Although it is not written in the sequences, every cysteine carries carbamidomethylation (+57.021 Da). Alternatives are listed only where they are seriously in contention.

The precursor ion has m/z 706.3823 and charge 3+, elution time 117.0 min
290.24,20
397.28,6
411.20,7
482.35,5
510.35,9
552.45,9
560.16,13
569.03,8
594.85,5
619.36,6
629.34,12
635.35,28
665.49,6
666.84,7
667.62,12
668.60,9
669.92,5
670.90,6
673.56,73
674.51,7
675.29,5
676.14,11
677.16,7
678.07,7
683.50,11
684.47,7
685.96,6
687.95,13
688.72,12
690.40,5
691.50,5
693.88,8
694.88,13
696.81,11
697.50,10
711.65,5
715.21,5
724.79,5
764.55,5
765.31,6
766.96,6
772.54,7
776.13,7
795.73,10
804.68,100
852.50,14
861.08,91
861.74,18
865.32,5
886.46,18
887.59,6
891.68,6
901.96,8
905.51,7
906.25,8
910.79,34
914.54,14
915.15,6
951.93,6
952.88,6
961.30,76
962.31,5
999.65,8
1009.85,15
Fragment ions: 804.68 -> y14++; 861.08 -> y15++; 961.30 -> y17++; 673.56 -> b13++ or y18+++; 910.79 -> y16++; 886.46 -> y7; 1009.85 -> y18++; 676.14 -> y11++; 510.35 -> b5; 569.03 -> y9++; 999.65 -> y8; 772.54 -> y6; 776.13 -> y13++; 411.20 -> y3; 619.36 -> y10++; 887.59 -> y7 isotope; 397.28 -> b4; 711.65 -> y12++
Likeliest peptide: VPTVIGEAITHINTLFDDR[+6.0201]
Certainty: 99%
Modified residues: a heavy SILAC label on R19 | Formula: C88[13C]6H151N25O30 | Precursor mass error: -0.4 ppm | Intensity explained: 54% | Bond coverage: 14 of 18 | Species: Saccharomyces cerevisiae | Measured neutral mass: 2116.125 Da | Order taken from the database: T14-F16, D17-R19

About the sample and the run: Taxon: Saccharomyces cerevisiae. Recorded for this sample: run type: fraction series; material: mother cells; time: one synchronized cell cycle from virgin G1 cells; fraction: 5. Proteins were digested with trypsin. Instrument used: LTQ Orbitrap. Fragment masses are of low resolution, good to about 0.5 m/z.